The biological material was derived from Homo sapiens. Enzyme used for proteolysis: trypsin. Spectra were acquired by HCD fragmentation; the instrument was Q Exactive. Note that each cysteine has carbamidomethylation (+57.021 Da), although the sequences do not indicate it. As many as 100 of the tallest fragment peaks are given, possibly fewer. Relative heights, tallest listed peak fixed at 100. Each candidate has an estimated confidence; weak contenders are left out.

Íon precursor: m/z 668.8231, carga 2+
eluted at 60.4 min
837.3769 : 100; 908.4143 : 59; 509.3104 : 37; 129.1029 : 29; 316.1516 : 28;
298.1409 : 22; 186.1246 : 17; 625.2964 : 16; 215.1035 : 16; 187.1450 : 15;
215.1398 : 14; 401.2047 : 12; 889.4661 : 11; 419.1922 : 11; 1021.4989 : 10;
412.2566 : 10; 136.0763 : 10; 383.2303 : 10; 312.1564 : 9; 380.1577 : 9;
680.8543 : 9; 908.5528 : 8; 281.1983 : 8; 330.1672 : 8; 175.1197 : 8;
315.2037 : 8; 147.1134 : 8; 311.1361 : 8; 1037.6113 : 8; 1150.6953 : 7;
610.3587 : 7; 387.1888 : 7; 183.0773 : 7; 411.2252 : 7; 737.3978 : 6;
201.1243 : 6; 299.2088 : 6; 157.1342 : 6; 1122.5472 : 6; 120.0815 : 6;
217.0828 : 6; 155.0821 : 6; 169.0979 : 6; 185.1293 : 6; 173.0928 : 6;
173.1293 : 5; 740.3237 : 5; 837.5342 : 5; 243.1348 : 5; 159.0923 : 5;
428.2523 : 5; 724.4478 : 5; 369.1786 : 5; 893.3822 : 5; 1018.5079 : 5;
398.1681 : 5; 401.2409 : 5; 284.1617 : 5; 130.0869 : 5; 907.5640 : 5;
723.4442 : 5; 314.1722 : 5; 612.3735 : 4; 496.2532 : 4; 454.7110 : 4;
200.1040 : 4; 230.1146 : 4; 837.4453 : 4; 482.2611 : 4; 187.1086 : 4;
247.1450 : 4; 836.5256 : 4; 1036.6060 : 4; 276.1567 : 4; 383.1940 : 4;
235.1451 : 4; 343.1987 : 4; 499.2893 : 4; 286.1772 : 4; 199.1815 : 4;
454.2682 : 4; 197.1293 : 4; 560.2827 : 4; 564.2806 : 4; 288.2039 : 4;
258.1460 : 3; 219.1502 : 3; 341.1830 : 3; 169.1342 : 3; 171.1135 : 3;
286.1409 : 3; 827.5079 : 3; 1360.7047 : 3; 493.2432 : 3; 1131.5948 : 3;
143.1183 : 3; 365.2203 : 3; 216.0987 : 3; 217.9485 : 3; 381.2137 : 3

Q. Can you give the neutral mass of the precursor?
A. Neutral mass: 1335.632 Da; formula: (m/z − 1.00728) × 2.

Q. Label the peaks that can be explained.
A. 175.1197: y_1, 496.2532: y_4, 625.2964: y_5, 740.3237: y_6, 837.3769: y_7, 419.1922: y_7²⁺, 908.4143: y_8, 454.7110: y_8²⁺, 1021.4989: y_9, 1122.5472: y_10, 215.1035: b_2, 316.1516: b_3, 298.1409: b_3-H2O, 411.2252: b_4-H2O, 482.2611: b_5-H2O, 187.1086: a_2, 286.1772: int TIA, 312.1564: int DTI-H2O, 330.1672: int DTI, 383.2303: int TIAP, 401.2047: int DTIA, 120.0815: immonium F

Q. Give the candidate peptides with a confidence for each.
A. VDTIAPDESFSR (prob. 0.99)

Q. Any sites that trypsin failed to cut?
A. Zero.

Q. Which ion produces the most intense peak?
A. Assignment for m/z 837.3769: y_7, i.e. the last 7 residues (PDESFSR), charge 1+.